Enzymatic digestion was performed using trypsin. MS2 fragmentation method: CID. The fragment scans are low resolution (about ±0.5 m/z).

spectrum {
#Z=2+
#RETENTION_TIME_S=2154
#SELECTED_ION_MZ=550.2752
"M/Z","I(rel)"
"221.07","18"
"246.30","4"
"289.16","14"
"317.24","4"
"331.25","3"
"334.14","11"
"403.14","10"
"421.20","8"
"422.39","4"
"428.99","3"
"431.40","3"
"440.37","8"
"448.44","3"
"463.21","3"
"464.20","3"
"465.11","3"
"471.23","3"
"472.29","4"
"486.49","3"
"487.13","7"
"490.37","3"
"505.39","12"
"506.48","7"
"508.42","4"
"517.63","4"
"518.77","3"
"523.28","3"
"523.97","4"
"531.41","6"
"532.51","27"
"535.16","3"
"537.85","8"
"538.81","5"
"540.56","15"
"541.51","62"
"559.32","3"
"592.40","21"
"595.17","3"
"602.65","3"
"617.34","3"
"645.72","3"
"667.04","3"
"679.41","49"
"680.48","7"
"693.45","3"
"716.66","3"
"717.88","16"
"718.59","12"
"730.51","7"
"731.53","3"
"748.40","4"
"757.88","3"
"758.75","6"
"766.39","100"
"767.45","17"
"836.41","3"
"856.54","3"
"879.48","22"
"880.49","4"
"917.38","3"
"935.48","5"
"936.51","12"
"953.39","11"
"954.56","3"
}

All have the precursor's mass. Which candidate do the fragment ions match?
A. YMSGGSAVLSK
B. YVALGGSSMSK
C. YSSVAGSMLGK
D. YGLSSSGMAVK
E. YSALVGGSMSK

D.

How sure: very high
Fragment annotation: 246.30 -> y2 | 317.24 -> y3 | 505.39 -> y5 | 592.40 -> y6 | 679.41 -> y7 | 766.39 -> y8 | 879.48 -> y9 | 936.51 -> y10 | 221.07 -> b2 | 334.14 -> b3 | 421.20 -> b4 | 953.39 -> b10 | 748.40 -> y8-H2O | 403.14 -> b4-H2O | 836.41 -> b9-H2O | 935.48 -> b10-H2O | 541.51 -> precursor-H2O(2+) | 680.48 -> y7 isotope | 767.45 -> y8 isotope | 880.49 -> y9 isotope | 954.56 -> b10 isotope